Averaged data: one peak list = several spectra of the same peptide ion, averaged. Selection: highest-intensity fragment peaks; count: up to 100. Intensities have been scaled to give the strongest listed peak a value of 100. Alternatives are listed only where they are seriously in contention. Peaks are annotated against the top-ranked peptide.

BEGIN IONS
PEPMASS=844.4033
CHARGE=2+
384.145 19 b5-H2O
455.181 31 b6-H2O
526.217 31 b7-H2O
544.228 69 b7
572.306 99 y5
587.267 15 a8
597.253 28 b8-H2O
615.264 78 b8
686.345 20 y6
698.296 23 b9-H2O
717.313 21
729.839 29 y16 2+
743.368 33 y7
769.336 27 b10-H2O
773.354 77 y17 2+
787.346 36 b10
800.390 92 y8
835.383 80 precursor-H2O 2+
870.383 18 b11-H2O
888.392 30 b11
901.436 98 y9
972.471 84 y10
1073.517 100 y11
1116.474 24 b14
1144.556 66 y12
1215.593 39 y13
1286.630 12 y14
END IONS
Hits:
* AASN(deam)GAAATATGGNPSVNR [99%]
Chemical formula: C66H110N24O28
Theoretical neutral mass: 1686.7921 Da
Intensity explained: 98%
Cleavages seen: 12 of 18

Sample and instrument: The sample was sourced from Zea mays. Fragmentation: CID.